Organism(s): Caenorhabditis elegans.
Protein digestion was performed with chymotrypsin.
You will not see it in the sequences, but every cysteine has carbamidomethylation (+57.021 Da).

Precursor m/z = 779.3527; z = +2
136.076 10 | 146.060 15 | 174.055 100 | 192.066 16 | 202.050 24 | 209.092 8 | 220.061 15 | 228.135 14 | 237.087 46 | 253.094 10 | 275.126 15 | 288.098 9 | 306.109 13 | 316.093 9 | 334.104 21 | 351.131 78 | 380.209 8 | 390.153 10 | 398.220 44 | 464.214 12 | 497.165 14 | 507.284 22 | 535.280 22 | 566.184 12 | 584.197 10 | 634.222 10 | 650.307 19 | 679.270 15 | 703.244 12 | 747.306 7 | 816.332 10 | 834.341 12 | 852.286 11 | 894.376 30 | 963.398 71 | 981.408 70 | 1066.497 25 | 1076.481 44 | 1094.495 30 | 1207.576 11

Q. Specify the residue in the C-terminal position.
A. Tryptophan [W].

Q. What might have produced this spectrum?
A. FLHHDEDSIINW(+31.99) (good)

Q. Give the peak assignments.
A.
m/z 228.135: internal IN
m/z 237.087: y1
m/z 253.094: internal HD
m/z 275.126: internal HH
m/z 334.104: y2-NH3
m/z 351.131: y2
m/z 380.209: b3-H2O
m/z 390.153: internal HHD
m/z 398.220: b3
m/z 464.214: y3
m/z 497.165: internal HDED
m/z 507.284: a4
m/z 535.280: b4
m/z 650.307: b5
m/z 894.376: b7
m/z 963.398: b8-H2O
m/z 981.408: b8
m/z 1066.497: a9
m/z 1076.481: b9-H2O
m/z 1094.495: b9
m/z 1207.576: b10

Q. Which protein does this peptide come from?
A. Pept_C1 domain-containing protein (CELE_R07E3.1, Q21810), residues 297 to 308.

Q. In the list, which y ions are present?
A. y1, y2 and y3.